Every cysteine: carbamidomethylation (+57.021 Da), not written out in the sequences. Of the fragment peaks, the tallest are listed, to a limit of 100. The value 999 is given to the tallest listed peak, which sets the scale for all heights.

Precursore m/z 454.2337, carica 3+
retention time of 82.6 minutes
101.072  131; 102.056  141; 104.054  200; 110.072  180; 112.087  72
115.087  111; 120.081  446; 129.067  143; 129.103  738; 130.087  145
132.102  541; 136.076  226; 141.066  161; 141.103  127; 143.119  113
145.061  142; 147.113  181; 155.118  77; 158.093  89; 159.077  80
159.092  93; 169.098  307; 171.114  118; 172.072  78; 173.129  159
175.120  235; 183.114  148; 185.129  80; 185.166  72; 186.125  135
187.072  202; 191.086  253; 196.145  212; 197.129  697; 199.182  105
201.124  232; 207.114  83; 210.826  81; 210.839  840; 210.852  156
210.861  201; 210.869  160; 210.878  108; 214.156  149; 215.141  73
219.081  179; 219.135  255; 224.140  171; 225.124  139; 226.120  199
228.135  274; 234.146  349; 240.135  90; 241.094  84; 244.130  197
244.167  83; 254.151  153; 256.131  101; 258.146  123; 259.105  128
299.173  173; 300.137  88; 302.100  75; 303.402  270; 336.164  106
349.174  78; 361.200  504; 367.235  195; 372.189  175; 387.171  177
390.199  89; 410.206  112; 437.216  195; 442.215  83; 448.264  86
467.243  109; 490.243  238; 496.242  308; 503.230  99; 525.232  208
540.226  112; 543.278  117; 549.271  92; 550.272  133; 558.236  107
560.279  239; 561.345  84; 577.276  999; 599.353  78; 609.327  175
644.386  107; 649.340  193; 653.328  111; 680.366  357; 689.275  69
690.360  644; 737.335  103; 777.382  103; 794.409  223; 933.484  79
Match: QLGEDKLSEWR (firm, 99%)
Theoretical neutral mass: 1359.6783 Da
Precursor error: +0.7 ppm
Share of listed intensity explained: 25%
Cleavages seen: 8 of 10
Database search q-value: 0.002
Observed mass: 1359.679 Da
Ion assignments: {"101.072": "a1", "102.056": "imm E", "112.087": "imm R-NH3", "158.093": "y1-NH3", "159.092": "imm W", "175.120": "y1", "214.156": "a2", "224.140": "b2-H2O", "225.124": "b2-NH3", "299.173": "b3", "302.100": "internal GED", "361.200": "y2", "410.206": "b4-H2O", "467.243": "y7^2+", "490.243": "y3", "525.232": "b5-H2O", "560.279": "y9^2+", "577.276": "y4", "653.328": "b6-H2O", "690.360": "y5", "933.484": "y7"}

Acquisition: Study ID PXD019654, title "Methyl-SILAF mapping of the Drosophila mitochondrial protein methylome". The biological material was derived from Drosophila melanogaster. Peptides were produced with trypsin as the protease. The experiment used HCD for fragmentation.